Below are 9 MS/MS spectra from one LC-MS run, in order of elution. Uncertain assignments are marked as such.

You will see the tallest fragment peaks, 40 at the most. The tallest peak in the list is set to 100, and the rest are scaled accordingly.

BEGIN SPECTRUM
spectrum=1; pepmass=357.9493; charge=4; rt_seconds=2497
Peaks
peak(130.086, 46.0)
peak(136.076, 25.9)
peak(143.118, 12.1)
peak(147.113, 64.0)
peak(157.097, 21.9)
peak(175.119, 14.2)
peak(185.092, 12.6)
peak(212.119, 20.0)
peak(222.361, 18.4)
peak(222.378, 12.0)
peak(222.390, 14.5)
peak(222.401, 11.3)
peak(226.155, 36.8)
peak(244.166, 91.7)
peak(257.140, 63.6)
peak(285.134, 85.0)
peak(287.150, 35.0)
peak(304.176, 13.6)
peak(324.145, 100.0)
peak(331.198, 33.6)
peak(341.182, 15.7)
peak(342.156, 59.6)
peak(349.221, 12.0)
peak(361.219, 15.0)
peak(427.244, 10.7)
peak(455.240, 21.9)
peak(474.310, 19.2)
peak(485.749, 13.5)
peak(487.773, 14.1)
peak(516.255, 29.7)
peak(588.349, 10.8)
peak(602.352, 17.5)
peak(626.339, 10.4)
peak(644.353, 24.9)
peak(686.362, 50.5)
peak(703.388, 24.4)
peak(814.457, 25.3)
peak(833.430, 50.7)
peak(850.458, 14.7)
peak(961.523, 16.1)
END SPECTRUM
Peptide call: HFGLFRPDKSPK
Assignment confidence: 0.75
Peak annotations:
- 324.145: b3-H2O
- 244.166: y2
- 285.134: b2
- 147.113: y1
- 257.140: a2
- 342.156: b3
- 130.086: y1-NH3
- 226.155: y2-H2O
- 331.198: y3
- 516.255: internal-FRPD
- 157.097: y3-H2O^2
- 455.240: b4
- 341.182: internal-PDK
- 487.773: y8^2
- 304.176: internal-FR
- 485.749: b8^2
- 185.092: internal-SP
- 427.244: a4

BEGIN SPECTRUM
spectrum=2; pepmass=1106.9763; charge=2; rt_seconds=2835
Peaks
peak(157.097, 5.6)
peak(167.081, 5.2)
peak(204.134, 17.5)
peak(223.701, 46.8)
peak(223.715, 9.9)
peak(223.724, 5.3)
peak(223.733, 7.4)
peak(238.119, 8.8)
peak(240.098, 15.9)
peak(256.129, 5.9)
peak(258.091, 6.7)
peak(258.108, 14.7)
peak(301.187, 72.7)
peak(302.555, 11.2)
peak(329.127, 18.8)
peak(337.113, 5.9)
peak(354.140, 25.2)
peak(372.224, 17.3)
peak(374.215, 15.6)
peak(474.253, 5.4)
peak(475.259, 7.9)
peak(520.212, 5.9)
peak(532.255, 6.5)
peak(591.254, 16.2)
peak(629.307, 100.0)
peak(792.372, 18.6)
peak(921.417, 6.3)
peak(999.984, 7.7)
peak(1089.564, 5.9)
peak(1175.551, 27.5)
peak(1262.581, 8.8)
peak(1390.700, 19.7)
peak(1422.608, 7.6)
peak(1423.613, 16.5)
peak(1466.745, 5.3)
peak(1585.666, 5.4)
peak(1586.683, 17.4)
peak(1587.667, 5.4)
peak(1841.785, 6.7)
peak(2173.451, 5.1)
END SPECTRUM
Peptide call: EQNPSAYC(+57.02)SPSAQYPC(+57.02)APGK at M+1
Assignment confidence: 0.99
Elemental formula: C93H138N26O33S2 | Calculated mass: 2210.9361 Da | Backbone bonds with an ion: 11 of 19
Peak annotations:
- 629.307: y6
- 301.187: y3
- 1175.551: y11
- 354.140: b3-H2O
- 329.127: internal-PC(+57.02)A
- 792.372: y7
- 204.134: y2
- 1586.683: y14 isotope
- 372.224: y4
- 1423.613: y13 isotope
- 240.098: b2-H2O
- 258.108: b2
- 1262.581: y12
- 238.119: internal-PSA-H2O
- 1422.608: y13
- 258.091: internal-PC(+57.02)
- 532.255: y5
- 256.129: internal-PSA
- 1585.666: y14

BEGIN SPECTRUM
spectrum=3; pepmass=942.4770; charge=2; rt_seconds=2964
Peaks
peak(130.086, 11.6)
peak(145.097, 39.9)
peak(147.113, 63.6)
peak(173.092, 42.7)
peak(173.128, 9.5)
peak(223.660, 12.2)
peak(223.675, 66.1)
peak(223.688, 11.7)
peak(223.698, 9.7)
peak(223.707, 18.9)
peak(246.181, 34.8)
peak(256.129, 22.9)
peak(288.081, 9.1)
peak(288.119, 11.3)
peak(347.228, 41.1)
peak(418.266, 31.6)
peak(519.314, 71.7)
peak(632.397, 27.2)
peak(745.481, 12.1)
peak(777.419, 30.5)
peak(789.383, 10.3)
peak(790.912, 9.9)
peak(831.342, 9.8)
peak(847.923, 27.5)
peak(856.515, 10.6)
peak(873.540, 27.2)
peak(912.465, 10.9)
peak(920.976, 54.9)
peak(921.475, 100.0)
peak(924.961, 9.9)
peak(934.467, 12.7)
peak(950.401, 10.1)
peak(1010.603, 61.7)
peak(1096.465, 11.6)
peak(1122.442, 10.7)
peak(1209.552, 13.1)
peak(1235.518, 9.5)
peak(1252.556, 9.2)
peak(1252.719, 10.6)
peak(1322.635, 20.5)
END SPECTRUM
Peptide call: TADGDEGGK(+43.01)HQLITATVK
Assignment confidence: 0.85
Elemental formula: C78H130N24O30 | Calculated mass: 1882.9385 Da | Backbone bonds with an ion: 11 of 17
Peak annotations:
- 519.314: y5
- 147.113: y1
- 1010.603: y9
- 173.092: b2
- 347.228: y3
- 145.097: a2
- 246.181: y2
- 418.266: y4
- 847.923: y16-NH3^2
- 632.397: y6
- 873.540: y8
- 745.481: y7
- 130.086: y1-NH3
- 288.119: b3
- 1122.442: b11-NH3
- 856.515: y8-NH3
- 1235.518: b12-NH3
- 1252.556: b12
- 288.081: internal-DGD

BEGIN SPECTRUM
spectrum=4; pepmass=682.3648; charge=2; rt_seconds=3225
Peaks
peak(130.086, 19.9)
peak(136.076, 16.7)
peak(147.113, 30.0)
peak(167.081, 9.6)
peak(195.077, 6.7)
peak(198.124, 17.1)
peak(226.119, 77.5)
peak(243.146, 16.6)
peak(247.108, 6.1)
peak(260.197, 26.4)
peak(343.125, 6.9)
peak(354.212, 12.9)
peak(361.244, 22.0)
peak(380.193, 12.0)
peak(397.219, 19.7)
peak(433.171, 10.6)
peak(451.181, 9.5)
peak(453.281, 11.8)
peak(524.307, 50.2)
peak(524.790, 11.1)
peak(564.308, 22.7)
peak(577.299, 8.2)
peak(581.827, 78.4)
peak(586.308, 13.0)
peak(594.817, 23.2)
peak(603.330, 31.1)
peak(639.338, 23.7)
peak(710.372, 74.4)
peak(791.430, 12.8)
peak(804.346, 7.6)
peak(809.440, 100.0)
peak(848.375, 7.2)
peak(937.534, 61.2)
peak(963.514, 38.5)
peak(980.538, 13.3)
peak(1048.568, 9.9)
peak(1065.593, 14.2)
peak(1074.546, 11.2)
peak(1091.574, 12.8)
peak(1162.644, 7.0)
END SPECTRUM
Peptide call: unidentified

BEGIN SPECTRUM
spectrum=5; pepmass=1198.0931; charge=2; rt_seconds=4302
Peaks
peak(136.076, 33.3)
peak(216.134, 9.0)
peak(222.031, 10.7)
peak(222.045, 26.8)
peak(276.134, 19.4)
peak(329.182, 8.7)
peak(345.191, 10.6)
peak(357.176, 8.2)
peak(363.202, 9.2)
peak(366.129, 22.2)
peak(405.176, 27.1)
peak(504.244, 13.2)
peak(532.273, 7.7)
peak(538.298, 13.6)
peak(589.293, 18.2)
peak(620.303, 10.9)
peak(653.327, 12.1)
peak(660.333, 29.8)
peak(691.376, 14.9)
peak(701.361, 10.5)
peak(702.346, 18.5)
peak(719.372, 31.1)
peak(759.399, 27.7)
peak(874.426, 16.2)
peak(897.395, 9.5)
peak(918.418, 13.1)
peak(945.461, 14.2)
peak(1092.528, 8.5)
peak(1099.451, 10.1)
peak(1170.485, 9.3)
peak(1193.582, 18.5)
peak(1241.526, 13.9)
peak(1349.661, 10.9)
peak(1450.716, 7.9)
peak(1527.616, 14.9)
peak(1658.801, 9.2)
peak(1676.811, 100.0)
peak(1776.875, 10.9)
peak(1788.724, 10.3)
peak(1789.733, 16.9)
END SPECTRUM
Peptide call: none found

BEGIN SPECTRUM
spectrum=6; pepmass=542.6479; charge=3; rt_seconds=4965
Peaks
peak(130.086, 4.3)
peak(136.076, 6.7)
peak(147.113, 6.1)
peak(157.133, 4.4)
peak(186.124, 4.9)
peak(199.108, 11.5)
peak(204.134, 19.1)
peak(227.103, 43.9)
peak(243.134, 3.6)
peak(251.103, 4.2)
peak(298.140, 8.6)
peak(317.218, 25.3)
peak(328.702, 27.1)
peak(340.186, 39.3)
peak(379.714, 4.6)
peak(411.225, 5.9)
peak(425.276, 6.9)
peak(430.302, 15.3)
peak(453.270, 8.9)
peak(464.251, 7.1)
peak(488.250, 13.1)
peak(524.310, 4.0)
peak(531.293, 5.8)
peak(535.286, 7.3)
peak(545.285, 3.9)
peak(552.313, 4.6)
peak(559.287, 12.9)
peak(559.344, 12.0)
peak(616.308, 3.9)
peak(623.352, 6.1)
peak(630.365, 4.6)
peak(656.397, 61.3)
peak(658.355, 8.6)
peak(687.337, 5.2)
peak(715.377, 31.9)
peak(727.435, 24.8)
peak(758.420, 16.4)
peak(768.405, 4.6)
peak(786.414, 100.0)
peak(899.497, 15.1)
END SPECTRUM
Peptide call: TLRE(+57.02)TGALLVKDPR
Assignment confidence: 0.35
Peak annotations:
- 786.414: b7
- 715.377: b6
- 758.420: a7
- 899.497: b8
- 658.355: b5
- 186.124: b3^2
- 768.405: b7-H2O

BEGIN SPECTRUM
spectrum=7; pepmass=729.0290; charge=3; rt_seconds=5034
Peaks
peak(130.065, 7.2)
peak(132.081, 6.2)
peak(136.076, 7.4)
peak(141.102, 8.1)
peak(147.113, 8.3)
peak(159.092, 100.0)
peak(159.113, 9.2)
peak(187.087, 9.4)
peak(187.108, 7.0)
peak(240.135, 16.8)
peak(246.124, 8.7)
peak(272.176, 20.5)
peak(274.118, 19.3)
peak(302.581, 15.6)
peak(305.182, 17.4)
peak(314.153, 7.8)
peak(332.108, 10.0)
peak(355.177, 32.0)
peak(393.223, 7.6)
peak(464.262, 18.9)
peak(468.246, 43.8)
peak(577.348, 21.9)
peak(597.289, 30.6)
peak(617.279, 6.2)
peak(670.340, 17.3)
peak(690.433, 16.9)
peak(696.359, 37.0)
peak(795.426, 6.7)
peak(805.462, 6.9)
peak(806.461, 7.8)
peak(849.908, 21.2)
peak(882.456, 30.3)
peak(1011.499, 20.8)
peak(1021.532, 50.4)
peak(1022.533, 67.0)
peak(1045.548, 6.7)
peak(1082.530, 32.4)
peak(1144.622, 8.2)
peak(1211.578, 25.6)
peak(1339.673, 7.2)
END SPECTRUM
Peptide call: VSWITEEKQ(+0.98)AESVVEYGTK at M+1
Assignment confidence: 0.90
Elemental formula: C97H150N22O35 | Calculated mass: 2183.0634 Da | Backbone bonds with an ion: 13 of 18
Peak annotations:
- 159.092: immonium W
- 468.246: y4
- 696.359: y6
- 1082.530: y10
- 355.177: b3-H2O
- 597.289: y5
- 882.456: y8
- 1211.578: y11
- 849.908: y15^2
- 1011.499: y9
- 274.118: internal-SW
- 305.182: y3
- 670.340: y12^2
- 159.113: a2
- 246.124: internal-SW-CO
- 147.113: y1
- 136.076: immonium Y
- 1339.673: y12
- 187.108: b2
- 795.426: y7

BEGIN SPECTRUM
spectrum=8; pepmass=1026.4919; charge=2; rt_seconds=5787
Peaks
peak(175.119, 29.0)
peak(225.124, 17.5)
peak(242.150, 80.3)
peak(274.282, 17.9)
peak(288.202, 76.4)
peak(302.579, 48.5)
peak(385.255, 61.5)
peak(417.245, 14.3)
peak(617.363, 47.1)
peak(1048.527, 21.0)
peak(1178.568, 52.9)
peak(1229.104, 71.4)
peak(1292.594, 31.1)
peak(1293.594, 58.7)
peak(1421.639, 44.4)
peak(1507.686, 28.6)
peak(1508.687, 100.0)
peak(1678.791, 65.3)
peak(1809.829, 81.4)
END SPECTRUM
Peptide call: LQMGLSQ(+0.98)DEMNWTVELR at M+1
Assignment confidence: 0.60
Alternative assignments: LQMGLSQDEMNWTVELR at M+2 (prob. 0.25); LQMGLSQDEMN(+0.98)WTVELR at M+1 (prob. 0.05)
The 1 Da shift has two readings: isotope or deamidation.
Peak annotations under the best match:
- 1508.687: y12
- 1809.829: y15
- 242.150: b2
- 288.202: y2
- 1678.791: y14
- 1293.594: y10 isotope
- 617.363: y5
- 1421.639: y11
- 1292.594: y10
- 175.119: y1
- 1048.527: y8
- 225.124: b2-NH3
- 417.245: y3

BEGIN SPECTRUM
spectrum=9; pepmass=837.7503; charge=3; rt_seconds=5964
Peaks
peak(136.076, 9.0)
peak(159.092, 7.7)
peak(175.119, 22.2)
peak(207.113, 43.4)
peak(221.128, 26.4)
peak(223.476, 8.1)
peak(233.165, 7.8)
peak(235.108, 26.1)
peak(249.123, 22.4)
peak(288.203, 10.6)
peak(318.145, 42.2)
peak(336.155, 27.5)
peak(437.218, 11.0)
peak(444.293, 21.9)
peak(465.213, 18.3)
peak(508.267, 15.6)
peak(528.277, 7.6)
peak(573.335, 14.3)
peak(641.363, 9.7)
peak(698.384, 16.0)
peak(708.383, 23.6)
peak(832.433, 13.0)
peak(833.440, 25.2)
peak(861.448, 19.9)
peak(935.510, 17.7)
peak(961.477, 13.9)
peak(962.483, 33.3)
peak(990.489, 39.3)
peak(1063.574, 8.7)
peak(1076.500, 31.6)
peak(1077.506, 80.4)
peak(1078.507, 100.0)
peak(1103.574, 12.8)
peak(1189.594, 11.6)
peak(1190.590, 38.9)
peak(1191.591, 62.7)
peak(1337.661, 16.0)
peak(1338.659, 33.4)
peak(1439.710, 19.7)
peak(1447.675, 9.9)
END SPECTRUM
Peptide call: RLEELGYELNDDQVQSLFWR at M+1
Assignment confidence: 0.99
Elemental formula: C112H168N30O36 | Calculated mass: 2509.2238 Da | Backbone bonds with an ion: 11 of 19
Peak annotations:
- 990.489: b8
- 708.383: y5
- 175.119: y1
- 861.448: b7
- 935.510: y7
- 698.384: b6
- 508.267: y3
- 1103.574: b9
- 1447.675: b12
- 641.363: b5
- 136.076: immonium Y
- 1063.574: y8
- 159.092: immonium W
- 528.277: b4

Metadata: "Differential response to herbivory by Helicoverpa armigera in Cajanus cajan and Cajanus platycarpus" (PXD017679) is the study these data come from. Biological source: Cajanus cajan. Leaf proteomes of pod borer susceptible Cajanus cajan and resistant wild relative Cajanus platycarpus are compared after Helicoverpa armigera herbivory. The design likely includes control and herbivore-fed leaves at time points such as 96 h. Experimental condition: material: leaf. For digestion, trypsin was used. MS used: Q Exactive HF.